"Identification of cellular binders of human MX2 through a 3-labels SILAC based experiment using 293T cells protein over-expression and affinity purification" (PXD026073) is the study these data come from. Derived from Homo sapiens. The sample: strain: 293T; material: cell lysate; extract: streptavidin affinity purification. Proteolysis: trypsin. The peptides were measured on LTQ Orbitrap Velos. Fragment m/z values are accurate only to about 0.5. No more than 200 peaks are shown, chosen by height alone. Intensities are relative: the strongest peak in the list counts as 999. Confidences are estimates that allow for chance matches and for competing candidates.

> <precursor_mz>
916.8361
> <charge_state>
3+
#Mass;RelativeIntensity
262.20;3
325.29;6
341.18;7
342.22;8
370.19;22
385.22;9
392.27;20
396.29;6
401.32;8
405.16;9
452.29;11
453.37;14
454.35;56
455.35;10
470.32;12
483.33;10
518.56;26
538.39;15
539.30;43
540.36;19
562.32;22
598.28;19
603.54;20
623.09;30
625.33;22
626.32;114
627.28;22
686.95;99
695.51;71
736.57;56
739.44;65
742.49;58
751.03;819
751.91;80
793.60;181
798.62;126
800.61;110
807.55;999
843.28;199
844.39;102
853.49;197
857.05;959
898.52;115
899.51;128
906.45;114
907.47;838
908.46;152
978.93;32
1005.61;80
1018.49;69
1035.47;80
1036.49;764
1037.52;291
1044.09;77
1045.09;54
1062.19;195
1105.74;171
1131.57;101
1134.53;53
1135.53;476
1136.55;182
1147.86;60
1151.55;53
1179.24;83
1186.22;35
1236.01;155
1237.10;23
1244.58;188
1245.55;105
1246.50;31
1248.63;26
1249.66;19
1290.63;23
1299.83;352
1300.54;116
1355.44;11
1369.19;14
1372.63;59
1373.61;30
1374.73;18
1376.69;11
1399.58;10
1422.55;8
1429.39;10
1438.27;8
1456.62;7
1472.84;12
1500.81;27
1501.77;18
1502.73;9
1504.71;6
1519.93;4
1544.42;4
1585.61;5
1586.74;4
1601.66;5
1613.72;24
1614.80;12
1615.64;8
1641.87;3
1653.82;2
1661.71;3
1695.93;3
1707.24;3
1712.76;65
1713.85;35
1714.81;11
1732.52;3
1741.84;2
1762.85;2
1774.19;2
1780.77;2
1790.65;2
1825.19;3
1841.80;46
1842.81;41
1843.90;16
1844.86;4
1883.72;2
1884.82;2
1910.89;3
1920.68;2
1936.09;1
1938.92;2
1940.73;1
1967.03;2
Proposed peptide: TFEIIVHQYIQQLVEPALSM(ox)LQK(+4)
How sure: 99%
Not ruled out: none close
Mods: oxidation on M20 and a SILAC label on K23 | Precursor mass error: -0.2 ppm | Explained intensity: 77% | Protein's organism: Homo sapiens | Measured neutral mass: 2747.486 Da | Order not fixed by the main ion series: T1-E3, I4-Y9, P16-A17
Fragment assignments:
370.19  y6++
454.35  y8++
539.30  y4+
540.36  y4+ iso1
625.33  y11++
626.32  y5+
627.28  y5+ iso1
686.95  b11++
739.44  y6+
751.03  b12++
798.62  b13-H2O++
800.61  y14-H2O++
807.55  b13++
857.05  b14++
907.47  y8+
908.46  y8+ iso1
1005.61  b17++
1018.49  y9-H2O+
1036.49  y9+
1037.52  y9+ iso1
1062.19  b18++
1105.74  b19++
1131.57  b9+
1135.53  y10+
1136.55  y10+ iso1
1179.24  b20++
1186.22  y20++
1236.01  b21++
1244.58  b10+
1245.55  b10+ iso1
1248.63  y11+
1249.66  y11+ iso1
1290.63  b22-H2O++
1299.83  b22++
1372.63  b11+
1373.61  b11+ iso1
1500.81  b12+
1501.77  b12+ iso1
1613.72  b13+
1614.80  b13+ iso1
1712.76  b14+
1713.85  b14+ iso1
1841.80  b15+
1842.81  b15+ iso1